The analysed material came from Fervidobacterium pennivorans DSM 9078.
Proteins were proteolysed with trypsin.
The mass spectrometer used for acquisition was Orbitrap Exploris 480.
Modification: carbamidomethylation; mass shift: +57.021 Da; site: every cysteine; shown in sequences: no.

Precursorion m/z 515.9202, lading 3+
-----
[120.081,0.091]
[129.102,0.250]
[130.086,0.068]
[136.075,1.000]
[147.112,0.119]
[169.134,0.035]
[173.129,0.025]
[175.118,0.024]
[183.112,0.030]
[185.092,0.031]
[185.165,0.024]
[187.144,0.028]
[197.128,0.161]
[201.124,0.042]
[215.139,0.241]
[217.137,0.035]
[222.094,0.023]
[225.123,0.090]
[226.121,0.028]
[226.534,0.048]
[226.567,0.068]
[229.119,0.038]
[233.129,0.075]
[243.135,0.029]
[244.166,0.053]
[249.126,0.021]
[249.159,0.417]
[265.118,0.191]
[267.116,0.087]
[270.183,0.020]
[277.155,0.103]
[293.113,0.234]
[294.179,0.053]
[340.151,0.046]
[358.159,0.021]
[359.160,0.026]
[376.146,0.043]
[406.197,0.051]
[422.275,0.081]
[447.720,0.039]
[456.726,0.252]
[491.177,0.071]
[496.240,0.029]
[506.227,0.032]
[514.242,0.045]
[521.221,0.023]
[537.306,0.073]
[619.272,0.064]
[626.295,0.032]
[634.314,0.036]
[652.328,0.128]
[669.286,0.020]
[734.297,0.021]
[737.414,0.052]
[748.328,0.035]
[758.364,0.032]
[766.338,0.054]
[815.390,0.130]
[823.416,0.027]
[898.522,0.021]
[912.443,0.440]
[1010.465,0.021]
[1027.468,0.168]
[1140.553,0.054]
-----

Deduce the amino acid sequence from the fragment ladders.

The precursor sits at m/z 515.9202 with charge 3+, so the neutral mass is 1544.739 Da.

y ladder as read from the C-terminus, with water plus a proton (19.018) as the base:
y1 147.112: +128.094 = K
y2 294.179: +147.067 = F
y3 422.275: +128.096 = K
y4 537.306: +115.031 = D
y5 652.328: +115.022 = D
y6 815.390: +163.062 = Y
y7 912.443: +97.053 = P
y8 1027.468: +115.025 = D
y9 1140.553: +113.085 = L/I
Delta (MH+ - last y): 405.19 = an unresolved gap

b-ion ladder, read starting at the N-terminus, from a single proton (1.007):
b2 277.155: +276.148 = a gap (could be L/I + Y, in either order)
b3 406.197: +129.042 = E
b5 634.314: +228.117 = a gap (could be D + L/I, or E + V, in either order)

These singly charged ions give only part of the sequence: <276.148>ELDPYDDKFK. Leu and Ile weigh the same, so both are written L.

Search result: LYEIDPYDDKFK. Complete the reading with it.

276.148 = LY (calculated 276.147)
Total: 1544.740 Da calculated, 1544.739 Da from the precursor.

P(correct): 0.99
Explained peaks: immonium F = 120.081, y1-H2O = 129.102, y1-NH3 = 130.086, immonium Y = 136.075, y1 = 147.112, int(ID-CO) = 201.124, int(EI-CO) = 215.139, int(EI-H2O) = 225.123, int(ID) = 229.119, int(EI) = 243.135, a2 = 249.159, int(YE-CO) = 265.118, b2 = 277.155, int(YE) = 293.113, y2 = 294.179, int(EID-H2O) = 340.151, int(EID) = 358.159, b3 = 406.197, y3 = 422.275, y7-H2O^2 = 447.720, y7^2 = 456.726, int(DPYD) = 491.177, y8^2 = 514.242, int(YEID) = 521.221, y4 = 537.306, int(PYDDK) = 619.272, y10-H2O^2 = 626.295, b5 = 634.314, y5 = 652.328, int(PYDDKF) = 766.338, y6 = 815.390, y7 = 912.443, y8 = 1027.468, y9 = 1140.553